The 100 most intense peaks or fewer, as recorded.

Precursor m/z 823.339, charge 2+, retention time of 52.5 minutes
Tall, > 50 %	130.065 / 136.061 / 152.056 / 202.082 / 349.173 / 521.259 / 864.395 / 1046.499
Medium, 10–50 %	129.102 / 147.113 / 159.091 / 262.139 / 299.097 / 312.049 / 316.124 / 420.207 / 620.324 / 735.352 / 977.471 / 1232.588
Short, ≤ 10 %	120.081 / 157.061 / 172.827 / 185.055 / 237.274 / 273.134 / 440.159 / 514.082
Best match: SNNWS[+79.9663]LEDVTASDK
Confidence: 99%
Elemental formula: C65H101N18O30P | Monoisotopic mass: 1644.6669 Da | Bonds covered: 11 of 13 | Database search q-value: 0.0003 | Organism: Homo sapiens | Observed mass: 1644.663 Da
Identified fragments:
1046.499  y10-H3PO4
202.082  b2
521.259  y5
864.395  y8
349.173  y3
977.471  y9
299.097  b3-NH3
735.352  y7
316.124  b3
420.207  y4
159.091  Imm-W
1232.588  y11-H3PO4
620.324  y6
262.139  y2
129.102  y1-H2O
147.113  y1
185.055  b2-NH3

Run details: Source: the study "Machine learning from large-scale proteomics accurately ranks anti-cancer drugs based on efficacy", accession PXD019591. The sample was sourced from Homo sapiens. The sample: material: cancer cell line. The proteins were cleaved with trypsin. The mass spectrometer was Q Exactive Plus.